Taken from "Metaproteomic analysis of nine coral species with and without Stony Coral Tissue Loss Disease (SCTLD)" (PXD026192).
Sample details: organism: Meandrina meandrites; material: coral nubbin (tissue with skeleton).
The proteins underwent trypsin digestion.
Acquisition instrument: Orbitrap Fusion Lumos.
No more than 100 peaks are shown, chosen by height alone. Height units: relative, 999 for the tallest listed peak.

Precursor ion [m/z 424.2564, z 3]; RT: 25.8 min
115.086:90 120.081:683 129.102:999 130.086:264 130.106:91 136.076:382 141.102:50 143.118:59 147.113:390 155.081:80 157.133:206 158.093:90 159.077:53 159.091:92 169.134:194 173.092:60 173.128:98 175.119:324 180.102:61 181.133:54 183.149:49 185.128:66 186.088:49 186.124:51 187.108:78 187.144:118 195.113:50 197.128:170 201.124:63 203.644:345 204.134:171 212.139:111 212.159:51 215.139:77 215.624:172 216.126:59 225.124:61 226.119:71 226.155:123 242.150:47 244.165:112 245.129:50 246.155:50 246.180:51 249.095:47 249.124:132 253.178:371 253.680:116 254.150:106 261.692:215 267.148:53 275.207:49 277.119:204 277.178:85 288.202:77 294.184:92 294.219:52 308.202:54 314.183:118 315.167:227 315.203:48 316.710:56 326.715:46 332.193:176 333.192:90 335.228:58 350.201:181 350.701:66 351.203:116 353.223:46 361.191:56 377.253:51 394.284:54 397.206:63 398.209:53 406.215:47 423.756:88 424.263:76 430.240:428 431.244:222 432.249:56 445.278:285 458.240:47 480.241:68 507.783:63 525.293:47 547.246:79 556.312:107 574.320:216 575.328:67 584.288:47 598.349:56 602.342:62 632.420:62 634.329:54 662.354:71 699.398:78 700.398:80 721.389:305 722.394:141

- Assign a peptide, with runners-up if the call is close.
  KKPPVFELQGK
Reliability: 0.99
Could also be: none

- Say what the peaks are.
  120.081: immonium F | 129.102: b2(2+) | 130.086: y1-NH3 | 147.113: y1 | 186.124: y2-H2O | 187.108: y2-NH3 | 204.134: y2 | 226.155: b4(2+) | 294.184: internal PPV | 314.183: y3-H2O | 315.167: y3-NH3 | 332.193: y3 | 445.278: y4 | 507.783: y9(2+) | 556.312: y5-H2O | 574.320: y5 | 575.328: y5 M+1 | 721.389: y6 | 722.394: y6 M+1

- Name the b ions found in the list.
  b2 and b4.

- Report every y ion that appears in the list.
  y1, y2, y3, y4, y5, y6 and y9.

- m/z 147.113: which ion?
  For m/z 147.113, the assignment is y1: the last residue (K), charge 1+.

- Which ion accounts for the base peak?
  m/z 129.102 is identified as b2(2+), representing the first 2 residues (KK), charge 2+.